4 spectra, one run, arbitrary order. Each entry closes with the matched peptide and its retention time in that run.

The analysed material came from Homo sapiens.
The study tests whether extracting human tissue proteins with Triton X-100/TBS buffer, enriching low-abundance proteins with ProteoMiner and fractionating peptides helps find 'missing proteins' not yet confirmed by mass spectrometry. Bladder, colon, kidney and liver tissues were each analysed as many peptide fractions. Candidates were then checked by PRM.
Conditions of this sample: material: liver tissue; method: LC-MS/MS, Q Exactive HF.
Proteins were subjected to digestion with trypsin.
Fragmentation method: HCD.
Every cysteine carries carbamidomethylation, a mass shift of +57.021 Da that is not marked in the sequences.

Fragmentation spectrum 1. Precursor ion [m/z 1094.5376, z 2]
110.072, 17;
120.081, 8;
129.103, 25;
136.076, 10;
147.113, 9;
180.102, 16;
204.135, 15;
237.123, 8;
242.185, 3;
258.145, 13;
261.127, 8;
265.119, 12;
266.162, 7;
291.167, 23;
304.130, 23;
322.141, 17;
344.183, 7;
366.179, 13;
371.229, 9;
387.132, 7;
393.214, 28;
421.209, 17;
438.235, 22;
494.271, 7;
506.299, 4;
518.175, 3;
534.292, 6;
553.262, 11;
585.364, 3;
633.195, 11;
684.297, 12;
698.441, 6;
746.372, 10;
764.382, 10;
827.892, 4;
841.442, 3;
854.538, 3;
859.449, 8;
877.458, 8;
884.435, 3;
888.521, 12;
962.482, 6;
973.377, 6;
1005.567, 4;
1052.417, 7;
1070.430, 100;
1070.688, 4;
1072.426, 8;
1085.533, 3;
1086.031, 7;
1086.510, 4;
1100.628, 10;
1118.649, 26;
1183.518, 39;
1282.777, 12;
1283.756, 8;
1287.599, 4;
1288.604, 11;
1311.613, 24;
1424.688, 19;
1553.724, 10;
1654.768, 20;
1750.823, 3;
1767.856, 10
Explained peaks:
| m/z | ion |
|---|---|
| 147.113 | y1 |
| 204.135 | y2 |
| 291.167 | y3 |
| 438.235 | y4 |
| 553.262 | y5 |
| 684.297 | y6 |
| 973.377 | y8 |
| 1070.430 | y9 |
| 1183.518 | y10 |
| 1311.613 | y11 |
| 1424.688 | y12 |
| 1553.724 | y13 |
| 1654.768 | y14 |
| 827.892 | y14²⁺ |
| 1767.856 | y15 |
| 884.435 | y15²⁺ |
| 962.482 | y17²⁺ |
| 265.119 | b2 |
| 322.141 | b3 |
| 421.209 | b4 |
| 534.292 | b5 |
| 764.382 | b7 |
| 877.458 | b8 |
| 1005.567 | b9 |
| 1118.649 | b10 |
| 1750.823 | b15 |
| 129.103 | y1-H2O |
| 1052.417 | y9-H2O |
| 304.130 | b3-H2O |
| 746.372 | b7-H2O |
| 859.449 | b8-H2O |
| 494.271 | b9-H2O²⁺ |
| 1100.628 | b10-H2O |
| 237.123 | a2 |
| 393.214 | a4 |
| 506.299 | a5 |
| 1085.533 | p-H2O²⁺ |
| 1086.031 | p-NH3²⁺ |
| 242.185 | LK internal |
| 258.145 | TGV internal |
| 344.183 | LTE internal |
| 371.229 | ELK internal |
| 387.132 | PCE internal |
| 518.175 | PCEM internal |
| 120.081 | imm. F |
| 136.076 | imm. Y |
Interpretation: YTGVLTELKLPCEMDFSGK [99%]
RT: 83.6 min

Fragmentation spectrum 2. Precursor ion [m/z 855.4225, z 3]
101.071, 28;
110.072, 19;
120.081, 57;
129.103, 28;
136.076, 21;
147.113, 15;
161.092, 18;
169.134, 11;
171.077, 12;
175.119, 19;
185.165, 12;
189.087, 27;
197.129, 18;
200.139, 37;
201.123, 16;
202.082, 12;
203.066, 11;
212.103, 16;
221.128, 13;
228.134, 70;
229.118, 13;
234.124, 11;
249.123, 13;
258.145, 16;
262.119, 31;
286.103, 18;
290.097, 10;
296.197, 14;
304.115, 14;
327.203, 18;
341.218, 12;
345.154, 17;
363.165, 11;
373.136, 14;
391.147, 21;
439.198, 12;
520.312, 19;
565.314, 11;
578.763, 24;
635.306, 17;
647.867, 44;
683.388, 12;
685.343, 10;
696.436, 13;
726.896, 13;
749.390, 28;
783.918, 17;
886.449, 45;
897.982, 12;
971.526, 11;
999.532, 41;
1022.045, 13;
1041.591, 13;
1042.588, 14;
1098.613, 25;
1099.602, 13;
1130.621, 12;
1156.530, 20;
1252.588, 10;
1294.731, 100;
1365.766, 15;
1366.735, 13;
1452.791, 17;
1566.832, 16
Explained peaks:
| m/z | ion |
|---|---|
| 175.119 | y1 |
| 749.390 | y6 |
| 886.449 | y7 |
| 999.532 | y8 |
| 1098.613 | y9 |
| 1294.731 | y11 |
| 647.867 | y11²⁺ |
| 1365.766 | y12 |
| 683.388 | y12²⁺ |
| 1452.791 | y13 |
| 726.896 | y13²⁺ |
| 1566.832 | y14 |
| 783.918 | y14²⁺ |
| 897.982 | y16²⁺ |
| 971.526 | y17²⁺ |
| 1022.045 | y18²⁺ |
| 189.087 | b2 |
| 304.115 | b3 |
| 391.147 | b4 |
| 171.077 | b2-H2O |
| 286.103 | b3-H2O |
| 373.136 | b4-H2O |
| 161.092 | a2 |
| 169.134 | PV-CO internal |
| 197.129 | PV internal |
| 200.139 | LN-CO internal |
| 201.123 | N[Deamidated]L-CO internal |
| 202.082 | NS internal |
| 203.066 | SD internal |
| 221.128 | TF-CO internal |
| 228.134 | LN internal |
| 229.118 | N[Deamidated]L internal |
| 249.123 | TF internal |
| 290.097 | SDS internal |
| 296.197 | PVV internal |
| 101.071 | imm. Q |
| 110.072 | imm. H |
| 120.081 | imm. F |
Interpretation: TSDSMTFN[Deamidated]LNSAPVVLHQEFLGR [95%]
RT: 86.8 min

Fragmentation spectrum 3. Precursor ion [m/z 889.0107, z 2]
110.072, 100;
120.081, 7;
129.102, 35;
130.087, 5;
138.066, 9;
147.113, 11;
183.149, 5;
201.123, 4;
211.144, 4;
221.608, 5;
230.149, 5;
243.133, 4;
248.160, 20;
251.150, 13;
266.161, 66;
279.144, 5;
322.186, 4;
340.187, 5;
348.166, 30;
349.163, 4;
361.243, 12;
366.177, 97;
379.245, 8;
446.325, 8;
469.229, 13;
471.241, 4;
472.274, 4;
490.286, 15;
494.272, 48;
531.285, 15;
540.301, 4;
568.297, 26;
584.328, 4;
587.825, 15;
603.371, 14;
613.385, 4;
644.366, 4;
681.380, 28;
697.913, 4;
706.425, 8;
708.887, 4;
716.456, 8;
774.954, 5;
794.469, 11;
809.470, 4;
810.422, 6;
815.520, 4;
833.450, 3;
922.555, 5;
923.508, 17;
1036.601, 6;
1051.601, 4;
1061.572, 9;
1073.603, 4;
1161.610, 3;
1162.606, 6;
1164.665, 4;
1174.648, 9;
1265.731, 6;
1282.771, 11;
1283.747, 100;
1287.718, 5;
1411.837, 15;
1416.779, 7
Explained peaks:
| m/z | ion |
|---|---|
| 147.113 | y1 |
| 248.160 | y2 |
| 361.243 | y3 |
| 490.286 | y4 |
| 603.371 | y5 |
| 716.456 | y6 |
| 815.520 | y7 |
| 1073.603 | y9 |
| 1283.747 | y11 |
| 1411.837 | y12 |
| 706.425 | y12²⁺ |
| 774.954 | y13²⁺ |
| 366.177 | b3 |
| 494.272 | b4 |
| 833.450 | b7 |
| 1061.572 | b9 |
| 531.285 | b9²⁺ |
| 1174.648 | b10 |
| 587.825 | b10²⁺ |
| 1287.718 | b11 |
| 644.366 | b11²⁺ |
| 1416.779 | b12 |
| 708.887 | b12²⁺ |
| 129.102 | y1-H2O |
| 130.087 | y1-NH3 |
| 230.149 | y2-H2O |
| 472.274 | y4-H2O |
| 1265.731 | y11-H2O |
| 697.913 | y12-NH3²⁺ |
| 348.166 | b3-H2O |
| 201.123 | a2 |
| 183.149 | PI-CO internal |
| 211.144 | PI internal |
| 243.133 | IQ[Deamidated] internal |
| 251.150 | LH internal |
| 266.161 | HK internal |
| 340.187 | PIQ[Deamidated] internal |
| 379.245 | LHK internal |
| 469.229 | PIQ[Deamidated]E internal |
| 471.241 | IQ[Deamidated]EV internal |
| 568.297 | PIQ[Deamidated]EV internal |
| 681.380 | PIQ[Deamidated]EVI internal |
| 110.072 | imm. H |
Interpretation: DLHKPIQ[Deamidated]EVIIELTK [99%]
RT: 92.6 min

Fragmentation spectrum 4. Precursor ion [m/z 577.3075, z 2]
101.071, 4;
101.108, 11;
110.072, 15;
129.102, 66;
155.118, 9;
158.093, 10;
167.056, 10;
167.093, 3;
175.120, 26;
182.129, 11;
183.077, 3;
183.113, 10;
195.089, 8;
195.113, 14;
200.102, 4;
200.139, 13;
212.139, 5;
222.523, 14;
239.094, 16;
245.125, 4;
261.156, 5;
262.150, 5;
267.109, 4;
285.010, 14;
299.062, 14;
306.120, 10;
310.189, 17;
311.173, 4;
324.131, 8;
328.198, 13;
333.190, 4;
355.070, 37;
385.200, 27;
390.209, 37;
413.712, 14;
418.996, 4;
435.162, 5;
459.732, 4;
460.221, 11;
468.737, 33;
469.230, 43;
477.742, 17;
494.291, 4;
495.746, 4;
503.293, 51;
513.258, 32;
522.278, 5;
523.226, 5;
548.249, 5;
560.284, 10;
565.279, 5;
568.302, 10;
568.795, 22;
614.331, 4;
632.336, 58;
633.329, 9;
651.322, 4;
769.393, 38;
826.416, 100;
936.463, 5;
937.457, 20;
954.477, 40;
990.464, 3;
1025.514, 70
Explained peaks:
| m/z | ion |
|---|---|
| 175.120 | y1 |
| 262.150 | y2 |
| 333.190 | y3 |
| 390.209 | y4 |
| 503.293 | y5 |
| 632.336 | y6 |
| 769.393 | y7 |
| 385.200 | y7²⁺ |
| 826.416 | y8 |
| 413.712 | y8²⁺ |
| 954.477 | y9 |
| 477.742 | y9²⁺ |
| 1025.514 | y10 |
| 513.258 | y10²⁺ |
| 200.139 | b2 |
| 328.198 | b3 |
| 522.278 | b5 |
| 651.322 | b6 |
| 158.093 | y1-NH3 |
| 245.125 | y2-NH3 |
| 614.331 | y6-H2O |
| 936.463 | y9-H2O |
| 937.457 | y9-NH3 |
| 468.737 | y9-H2O²⁺ |
| 469.230 | y9-NH3²⁺ |
| 182.129 | b2-H2O |
| 183.113 | b2-NH3 |
| 310.189 | b3-H2O |
| 311.173 | b3-NH3 |
| 101.108 | a1 |
| 568.302 | p-H2O²⁺ |
| 568.795 | p-NH3²⁺ |
| 167.093 | GH-CO internal |
| 195.089 | GH internal |
| 200.102 | AQ internal |
| 267.109 | HE internal |
| 306.120 | GHE-H2O internal |
| 324.131 | GHE internal |
| 101.071 | imm. Q |
| 110.072 | imm. H |
Interpretation: KAQGHELGASR [99%]
RT: 14.9 min